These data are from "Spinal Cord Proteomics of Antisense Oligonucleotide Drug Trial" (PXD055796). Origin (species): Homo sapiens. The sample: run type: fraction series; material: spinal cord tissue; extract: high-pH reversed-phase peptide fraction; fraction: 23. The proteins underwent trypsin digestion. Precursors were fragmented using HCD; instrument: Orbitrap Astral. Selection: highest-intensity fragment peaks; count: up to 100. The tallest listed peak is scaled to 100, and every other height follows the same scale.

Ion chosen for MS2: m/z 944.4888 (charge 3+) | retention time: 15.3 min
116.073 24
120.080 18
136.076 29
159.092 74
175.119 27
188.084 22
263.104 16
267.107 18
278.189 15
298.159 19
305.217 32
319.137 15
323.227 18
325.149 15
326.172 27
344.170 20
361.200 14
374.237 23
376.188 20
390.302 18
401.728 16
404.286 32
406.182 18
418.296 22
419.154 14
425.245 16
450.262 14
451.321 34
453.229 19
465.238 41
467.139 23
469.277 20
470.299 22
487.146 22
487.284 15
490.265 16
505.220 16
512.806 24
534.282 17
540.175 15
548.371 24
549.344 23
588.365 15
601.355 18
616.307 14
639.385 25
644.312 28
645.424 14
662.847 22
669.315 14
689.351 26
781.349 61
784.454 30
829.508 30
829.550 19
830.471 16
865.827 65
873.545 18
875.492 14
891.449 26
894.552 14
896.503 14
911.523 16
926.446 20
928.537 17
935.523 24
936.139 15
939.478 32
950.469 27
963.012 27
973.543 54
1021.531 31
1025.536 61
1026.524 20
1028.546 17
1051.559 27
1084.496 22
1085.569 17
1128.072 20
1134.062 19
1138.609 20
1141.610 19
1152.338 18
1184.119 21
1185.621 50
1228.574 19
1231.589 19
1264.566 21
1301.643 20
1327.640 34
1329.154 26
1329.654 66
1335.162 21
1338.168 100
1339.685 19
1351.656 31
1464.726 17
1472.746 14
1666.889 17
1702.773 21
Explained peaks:
  120.080 imm(F)
  136.076 imm(Y)
  159.092 imm(W)
  175.119 y(1)+
  305.217 whole tag
  344.170 y(2)-NH3+
  361.200 y(2)+
  465.238 b(1)+
  487.284 y(8)++
  540.175 int(TC(+57.02)YD)
  644.312 y(5)-H2O+
  662.847 y(11)-NH3++
  784.454 y(13)++
  973.543 y(8)+
  1085.569 b(15)++
  1184.119 y(19)++
  1185.621 y(10)+
  1264.566 b(7)+
  1329.154 b(19)++
  1329.654 b(19)++ isotope
  1472.746 b(9)-H2O+
Interpretation: (+304.21)-C(+57.02)LFTC(+57.02)YDLLRPDVVLETAWR (low, 45%)
Precursor neutral mass: 2830.445 Da